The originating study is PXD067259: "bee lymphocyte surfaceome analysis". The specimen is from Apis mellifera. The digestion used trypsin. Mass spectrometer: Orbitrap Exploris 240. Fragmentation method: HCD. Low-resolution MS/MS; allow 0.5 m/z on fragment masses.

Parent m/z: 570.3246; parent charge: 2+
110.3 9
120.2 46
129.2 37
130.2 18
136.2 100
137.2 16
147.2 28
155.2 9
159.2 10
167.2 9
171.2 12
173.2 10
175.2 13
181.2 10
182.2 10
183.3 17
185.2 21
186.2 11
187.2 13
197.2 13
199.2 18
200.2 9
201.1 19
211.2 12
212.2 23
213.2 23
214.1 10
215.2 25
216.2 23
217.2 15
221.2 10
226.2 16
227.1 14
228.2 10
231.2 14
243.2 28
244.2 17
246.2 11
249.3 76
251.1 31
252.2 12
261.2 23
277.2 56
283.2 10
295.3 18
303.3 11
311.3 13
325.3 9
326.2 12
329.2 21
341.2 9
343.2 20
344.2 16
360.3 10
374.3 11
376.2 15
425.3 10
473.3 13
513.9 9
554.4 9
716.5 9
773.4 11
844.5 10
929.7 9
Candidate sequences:
- IPNVNEVINK (very likely)
Formula: C50H86N14O16
Explained intensity: 18%
Cleavages seen: 8 of 9
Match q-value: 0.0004
Organism: Apis mellifera
Peak identities: y1-H2O+ (129.2), y1+ (147.2), a2+ (183.3), b2+ (211.2), y2-H2O+ (243.2), y2+ (261.2), b3+ (325.3), y3+ (374.3), y4+ (473.3), y9++ (513.9), y6+ (716.5), y8+ (929.7)